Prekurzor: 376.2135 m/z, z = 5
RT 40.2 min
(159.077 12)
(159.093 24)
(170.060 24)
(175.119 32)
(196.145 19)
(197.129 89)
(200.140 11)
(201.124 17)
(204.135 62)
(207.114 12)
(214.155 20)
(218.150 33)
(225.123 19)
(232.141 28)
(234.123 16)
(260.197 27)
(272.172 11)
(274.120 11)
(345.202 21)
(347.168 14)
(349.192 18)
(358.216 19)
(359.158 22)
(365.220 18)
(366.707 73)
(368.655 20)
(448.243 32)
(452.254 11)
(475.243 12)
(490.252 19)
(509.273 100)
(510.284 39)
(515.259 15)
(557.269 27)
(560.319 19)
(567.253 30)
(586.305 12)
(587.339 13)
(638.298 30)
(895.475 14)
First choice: LRDN(deam)GLLAKPTHGQTVR
Confidence in the match: 75%
Alternative assignments: anything else (25%)
Explained peaks:
(159.077 12) "unassigned"
(159.093 24) "unassigned"
(170.060 24) "unassigned"
(175.119 32) "y1"
(196.145 19) "unassigned"
(197.129 89) "unassigned"
(200.140 11) "unassigned"
(201.124 17) "unassigned"
(204.135 62) "unassigned"
(207.114 12) "unassigned"
(214.155 20) "unassigned"
(218.150 33) "unassigned"
(225.123 19) "unassigned"
(232.141 28) "unassigned"
(234.123 16) "unassigned"
(260.197 27) "unassigned"
(272.172 11) "unassigned"
(274.120 11) "unassigned"
(345.202 21) "unassigned"
(347.168 14) "unassigned"
(349.192 18) "y6(2+)"
(358.216 19) "unassigned"
(359.158 22) "unassigned"
(365.220 18) "unassigned"
(366.707 73) "unassigned"
(368.655 20) "unassigned"
(448.243 32) "y8(2+)"
(452.254 11) "unassigned"
(475.243 12) "unassigned"
(490.252 19) "unassigned"
(509.273 100) "unassigned"
(510.284 39) "unassigned"
(515.259 15) "unassigned"
(557.269 27) "b5"
(560.319 19) "y5"
(567.253 30) "unassigned"
(586.305 12) "unassigned"
(587.339 13) "unassigned"
(638.298 30) "unassigned"
(895.475 14) "y8"

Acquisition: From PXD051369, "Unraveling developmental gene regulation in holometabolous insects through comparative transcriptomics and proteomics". Species: Bombyx mori. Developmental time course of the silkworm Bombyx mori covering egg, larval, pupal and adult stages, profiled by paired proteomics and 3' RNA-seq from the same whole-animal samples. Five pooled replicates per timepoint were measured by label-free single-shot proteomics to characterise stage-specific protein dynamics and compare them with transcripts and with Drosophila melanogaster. Conditions of this sample: material: whole animal; time: pupa, day 3 post-pupation; stage: pupa. enzyme=trypsin. MS2 spectra: HCD, acquired on Orbitrap Exploris 480.